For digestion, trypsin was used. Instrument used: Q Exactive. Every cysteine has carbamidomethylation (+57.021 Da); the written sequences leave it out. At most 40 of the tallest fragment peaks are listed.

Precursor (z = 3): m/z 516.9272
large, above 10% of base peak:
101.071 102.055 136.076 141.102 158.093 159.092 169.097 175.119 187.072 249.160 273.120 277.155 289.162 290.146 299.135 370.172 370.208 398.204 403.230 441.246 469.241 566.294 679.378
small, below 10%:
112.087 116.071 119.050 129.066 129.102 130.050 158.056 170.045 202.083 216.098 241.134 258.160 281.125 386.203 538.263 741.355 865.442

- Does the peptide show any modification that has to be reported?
  No, none to report.

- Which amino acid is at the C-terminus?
  R (arginine).

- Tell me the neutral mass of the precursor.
  That works out to 1547.760 Da: (m/z − 1.00728) × 3.

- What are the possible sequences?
  APSNVSQGEIYIDR
Match confidence: 99%

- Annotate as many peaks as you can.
  - 101.071: imm Q
- 102.055: imm E
- 112.087: imm R-NH3
- 136.076: imm Y
- 141.102: a2
- 158.093: y1-NH3
- 169.097: b2
- 175.119: y1
- 187.072: int. GE
- 202.083: int. SN
- 216.098: int. SQ
- 249.160: int. IY-CO
- 273.120: y2-NH3
- 277.155: int. IY
- 281.125: int. PSN-H2O
- 290.146: y2
- 299.135: int. PSN
- 370.172: b4
- 386.203: y3-NH3
- 398.204: int. PSNV
- 403.230: y3
- 441.246: a5
- 469.241: b5
- 538.263: b6-H2O
- 566.294: y4
- 679.378: y5
- 741.355: b8
- 865.442: y7

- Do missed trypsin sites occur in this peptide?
  There are none.

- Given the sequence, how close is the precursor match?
  theoretical_mz=516.9266; error=+1.2 ppm.

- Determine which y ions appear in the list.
  y1, y2, y3, y4, y5 and y7.